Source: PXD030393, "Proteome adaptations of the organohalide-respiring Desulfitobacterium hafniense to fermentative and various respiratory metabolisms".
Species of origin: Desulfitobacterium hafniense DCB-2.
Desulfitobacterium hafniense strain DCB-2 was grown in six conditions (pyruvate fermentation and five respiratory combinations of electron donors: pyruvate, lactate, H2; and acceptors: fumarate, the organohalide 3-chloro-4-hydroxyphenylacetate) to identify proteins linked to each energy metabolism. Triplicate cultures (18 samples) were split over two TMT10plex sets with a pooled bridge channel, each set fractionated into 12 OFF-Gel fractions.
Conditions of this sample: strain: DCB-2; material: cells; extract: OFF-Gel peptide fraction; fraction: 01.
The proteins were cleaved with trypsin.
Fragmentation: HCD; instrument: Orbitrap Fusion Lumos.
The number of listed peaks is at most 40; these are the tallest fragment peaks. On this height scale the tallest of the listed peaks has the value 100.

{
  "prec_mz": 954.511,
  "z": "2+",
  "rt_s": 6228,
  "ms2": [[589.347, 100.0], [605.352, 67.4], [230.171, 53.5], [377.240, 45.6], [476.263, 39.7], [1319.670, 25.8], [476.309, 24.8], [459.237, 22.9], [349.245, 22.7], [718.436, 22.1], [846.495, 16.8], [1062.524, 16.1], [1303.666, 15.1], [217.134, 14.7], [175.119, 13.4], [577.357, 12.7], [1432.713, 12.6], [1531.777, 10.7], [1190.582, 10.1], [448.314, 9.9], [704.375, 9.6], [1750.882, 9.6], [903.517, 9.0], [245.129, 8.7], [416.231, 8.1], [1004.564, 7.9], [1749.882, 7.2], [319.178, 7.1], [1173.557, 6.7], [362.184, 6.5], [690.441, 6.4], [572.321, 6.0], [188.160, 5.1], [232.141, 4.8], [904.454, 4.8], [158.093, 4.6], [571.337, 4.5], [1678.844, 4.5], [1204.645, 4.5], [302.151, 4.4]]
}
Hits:
  (+229.16)-FVEIQGTAEDIPFGR (99%)
PTMs: a TMT 6/10/11-plex tag on the N-terminus
Molecular formula: C84[13C]4H135N20[15N]O26
Theoretical neutral mass: 1906.9992 Da
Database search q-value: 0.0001
Protein: Ribonuclease PH (rph, B8FVJ2)
Residues: 198-212
Species: Desulfitobacterium hafniense
Measured neutral mass: 1907.007 Da
Order not shown by the fragments: A8-E9, P12-F13
Identified fragments: 175.119 [y1], 232.141 [y2], 476.263 [y4], 589.347 [y5], 704.375 [y6], 904.454 [y8], 1062.524 [y10], 1190.582 [y11], 1303.666 [y12], 1432.713 [y13], 1531.777 [y14], 377.240 [b1], 476.309 [b2], 605.352 [b3], 718.436 [b4], 846.495 [b5], 903.517 [b6], 1004.564 [b7], 1204.645 [b9], 1319.670 [b10], 158.093 [y1-NH3], 362.184 [y3-NH3], 459.237 [y4-NH3], 572.321 [y5-NH3], 1173.557 [y11-NH3], 349.245 [a1], 448.314 [a2], 577.357 [a3], 690.441 [a4], 217.134 [int PF-CO], 245.129 [int PF], 302.151 [int PFG], 230.171 [tag ion]